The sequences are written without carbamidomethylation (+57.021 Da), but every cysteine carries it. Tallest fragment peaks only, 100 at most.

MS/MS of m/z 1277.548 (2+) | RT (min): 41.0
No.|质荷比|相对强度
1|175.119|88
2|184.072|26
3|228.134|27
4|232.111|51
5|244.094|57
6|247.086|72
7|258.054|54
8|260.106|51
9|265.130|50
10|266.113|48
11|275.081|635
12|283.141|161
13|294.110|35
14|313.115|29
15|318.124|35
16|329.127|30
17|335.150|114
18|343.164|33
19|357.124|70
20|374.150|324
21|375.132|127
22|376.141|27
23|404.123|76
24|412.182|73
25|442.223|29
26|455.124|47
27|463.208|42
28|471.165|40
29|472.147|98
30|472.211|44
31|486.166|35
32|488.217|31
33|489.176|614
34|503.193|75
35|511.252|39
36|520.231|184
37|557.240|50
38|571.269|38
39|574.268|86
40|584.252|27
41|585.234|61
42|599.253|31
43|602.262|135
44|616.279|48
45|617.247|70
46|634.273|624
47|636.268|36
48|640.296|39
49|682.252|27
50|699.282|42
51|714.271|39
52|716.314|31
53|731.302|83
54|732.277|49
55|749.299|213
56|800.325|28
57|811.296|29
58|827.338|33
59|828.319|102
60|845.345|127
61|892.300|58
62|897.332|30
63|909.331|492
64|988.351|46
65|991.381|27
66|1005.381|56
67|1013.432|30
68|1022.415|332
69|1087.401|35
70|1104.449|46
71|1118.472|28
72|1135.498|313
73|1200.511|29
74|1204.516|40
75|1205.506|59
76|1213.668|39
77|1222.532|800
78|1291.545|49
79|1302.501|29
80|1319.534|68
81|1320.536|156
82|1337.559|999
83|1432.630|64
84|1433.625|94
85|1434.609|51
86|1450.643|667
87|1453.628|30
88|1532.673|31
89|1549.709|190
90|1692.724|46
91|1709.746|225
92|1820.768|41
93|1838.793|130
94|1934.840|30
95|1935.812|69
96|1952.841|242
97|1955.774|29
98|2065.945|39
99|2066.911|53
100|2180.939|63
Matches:
- NCVDINECVLN(+0.98)SLLCDNGQCR [near certain]
Modified residues: deamidation on N11; Elemental formula: C99H164N32O39S4; Intensity explained: 85%; Backbone bonds with an ion: 19 of 20; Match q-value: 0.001; Precursor neutral mass: 2553.081 Da; Order taken from the database: N1-C2
Annotation: y11 (1337.559), y10 (1222.532), y12 (1450.643), b2 (275.081), y5 (634.273), b4 (489.176), y7 (909.331), y8 (1022.415), b3 (374.150), y9 (1135.498), y16 (1952.841), y14 (1709.746), y6 (749.299), y13 (1549.709), y4 (520.231), y11-NH3 (1320.536), b5 (602.262), y15 (1838.793), b7 (845.345), int(CVD) (375.132), y2 (335.150), b7-NH3 (828.319), b4-NH3 (472.147), y12-NH3 (1433.625), y1 (175.119), a5 (574.268), int(NEC) (404.123), int(NECV) (503.193), a2 (247.086), y5-NH3 (617.247), b3-NH3 (357.124), y16-NH3 (1935.812), y12-H2O (1432.630), y18 (2180.939), b5-NH3 (585.234), y10-NH3 (1205.506), y7-NH3 (892.300), int(NE) (244.094), b8 (1005.381), b2-NH3 (258.054), int(CV-CO) (232.111), int(CV) (260.106), y6-NH3 (732.277), y14-NH3 (1692.724), b8-NH3 (988.351), b9 (1104.449), y3 (463.208), b6-NH3 (699.282), y15-H2O (1820.768), y10-H2O (1204.516), b4-H2O (471.165), y2-NH3 (318.124), b7-H2O (827.338), int(DIN) (343.164), int(CVDI) (488.217), b13 (1532.673), b10-NH3 (1200.511), y9-NH3 (1118.472), int(IN) (228.134), b5-H2O (584.252)

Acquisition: The biological material was derived from Sus scrofa domesticus. Sample details: material: decellularized heart extracellular matrix hydrogel. The proteins had been digested by trypsin. The mass spectrometer used was Q Exactive HF, with HCD as the fragmentation method.